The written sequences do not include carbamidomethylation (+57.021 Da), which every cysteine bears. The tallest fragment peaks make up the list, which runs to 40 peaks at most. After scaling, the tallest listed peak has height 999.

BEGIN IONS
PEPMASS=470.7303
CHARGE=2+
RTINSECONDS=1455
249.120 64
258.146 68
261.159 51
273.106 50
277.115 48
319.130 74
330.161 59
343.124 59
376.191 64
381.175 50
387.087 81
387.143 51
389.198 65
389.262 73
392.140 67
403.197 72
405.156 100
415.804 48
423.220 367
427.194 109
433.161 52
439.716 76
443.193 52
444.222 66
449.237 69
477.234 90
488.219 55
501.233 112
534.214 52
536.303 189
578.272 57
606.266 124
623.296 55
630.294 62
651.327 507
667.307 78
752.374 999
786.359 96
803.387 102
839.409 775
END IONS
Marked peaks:
423.220  y3+ +FEK
536.303  y4+ +I
651.327  y5+ +D
752.374  y6+ +T
839.409  y7+ +S
405.156  b4+
258.146  y2-H2O+
387.143  b4-H2O+
249.120  internal FE-CO
261.159  internal IF
277.115  internal FE
330.161  internal TDI
Proposed sequence: TSTDIFEK
Estimated probability: 0.99
Theoretical neutral mass: 939.4549 Da | Error: -9.4 ppm | Share of listed intensity explained: 62% | Bond coverage: 5 of 7 | Residues the ladder does not order: F6-K8

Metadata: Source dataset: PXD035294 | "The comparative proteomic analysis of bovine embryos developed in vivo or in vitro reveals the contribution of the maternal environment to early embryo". Organism: Bos taurus. The digestion used trypsin. Which instrument? timsTOF.